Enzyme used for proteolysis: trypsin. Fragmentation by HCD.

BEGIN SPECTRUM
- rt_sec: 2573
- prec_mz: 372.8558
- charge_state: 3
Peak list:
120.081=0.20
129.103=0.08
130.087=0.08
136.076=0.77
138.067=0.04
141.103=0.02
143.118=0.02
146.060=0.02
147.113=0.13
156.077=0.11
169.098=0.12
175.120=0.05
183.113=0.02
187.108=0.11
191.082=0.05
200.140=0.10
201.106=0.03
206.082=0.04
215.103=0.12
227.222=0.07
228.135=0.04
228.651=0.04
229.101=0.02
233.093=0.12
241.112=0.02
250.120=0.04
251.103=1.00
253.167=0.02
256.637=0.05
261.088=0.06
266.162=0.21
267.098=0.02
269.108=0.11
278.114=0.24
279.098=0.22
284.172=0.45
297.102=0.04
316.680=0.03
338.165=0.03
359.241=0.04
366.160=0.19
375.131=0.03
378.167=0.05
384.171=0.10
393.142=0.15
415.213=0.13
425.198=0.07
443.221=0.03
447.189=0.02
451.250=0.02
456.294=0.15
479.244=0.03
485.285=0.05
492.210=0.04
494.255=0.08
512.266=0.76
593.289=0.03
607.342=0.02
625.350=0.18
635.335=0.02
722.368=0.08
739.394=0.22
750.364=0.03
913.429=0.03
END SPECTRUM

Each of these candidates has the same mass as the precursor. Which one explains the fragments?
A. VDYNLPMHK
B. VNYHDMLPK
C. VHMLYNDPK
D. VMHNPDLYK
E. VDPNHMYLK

Candidate A. Matched fragment ions of the b and y series: 10 for A, 1 for B, 1 for C, 2 for D and 2 for E.

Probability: 0.99
Peak assignments:
m/z 129.10: y1-H2O
m/z 130.09: y1-NH3
m/z 136.08: Y immonium
m/z 147.11: y1
m/z 187.11: a2
m/z 200.14: internal NL-CO
m/z 201.11: internal PM-CO
m/z 215.10: b2
m/z 228.14: internal NL
m/z 229.10: internal PM
m/z 241.11: internal MH-CO
m/z 250.12: internal YN-CO
m/z 251.10: internal DY-CO
m/z 256.64: y4++
m/z 266.16: y2-H2O
m/z 269.11: internal MH
m/z 278.11: internal YN
m/z 279.10: internal DY
m/z 284.17: y2
m/z 366.16: internal PMH
m/z 378.17: b3
m/z 393.14: internal DYN
m/z 415.21: y3
m/z 443.22: y7-NH3++
m/z 479.24: internal LPMH
m/z 492.21: b4
m/z 494.26: y4-H2O
m/z 512.27: y4
m/z 625.35: y5
m/z 722.37: y6-NH3
m/z 739.39: y6